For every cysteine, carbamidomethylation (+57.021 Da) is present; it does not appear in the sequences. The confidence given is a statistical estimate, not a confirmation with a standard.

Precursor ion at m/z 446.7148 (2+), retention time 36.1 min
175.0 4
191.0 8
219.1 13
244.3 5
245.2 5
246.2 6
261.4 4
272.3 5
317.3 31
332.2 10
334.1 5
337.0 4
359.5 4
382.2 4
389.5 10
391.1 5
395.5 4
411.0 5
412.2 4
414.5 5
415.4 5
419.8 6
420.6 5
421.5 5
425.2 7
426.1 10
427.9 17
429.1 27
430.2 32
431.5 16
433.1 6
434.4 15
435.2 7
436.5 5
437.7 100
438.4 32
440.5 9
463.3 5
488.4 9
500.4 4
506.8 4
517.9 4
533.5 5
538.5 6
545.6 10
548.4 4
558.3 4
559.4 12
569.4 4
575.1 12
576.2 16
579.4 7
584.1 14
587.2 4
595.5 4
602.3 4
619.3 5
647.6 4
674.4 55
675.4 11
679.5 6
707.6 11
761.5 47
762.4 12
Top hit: MSDEIAAR (prob. 99%)
Calculated monoisotopic mass: 891.4120 Da
Share of listed intensity explained: 49%
Backbone bonds with an ion: 6 of 7
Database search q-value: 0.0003
Source protein: RidA family protein (E0H31_08420, A0A8G2J2P8)
Location: 1-8
Peak labels: y2 at 246.2; y3 at 317.3; y4 at 430.2; y5 at 559.4; y6 at 674.4; y7 at 761.5; b2 at 219.1; b3 at 334.1; b4 at 463.3; b5 at 576.2; b5-H2O at 558.3; a6 at 619.3; parent-H2O 2+ at 437.7; y6 isotope at 675.4; y7 isotope at 762.4

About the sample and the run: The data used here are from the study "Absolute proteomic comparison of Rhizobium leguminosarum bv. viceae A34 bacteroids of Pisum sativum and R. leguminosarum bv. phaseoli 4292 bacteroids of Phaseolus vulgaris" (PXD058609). The sample: material: root nodule bacteroids. The peptides result from digestion with trypsin. The instrument was LTQ Orbitrap, and the fragmentation method was CID. Expect fragment mass errors of up to 0.5 m/z.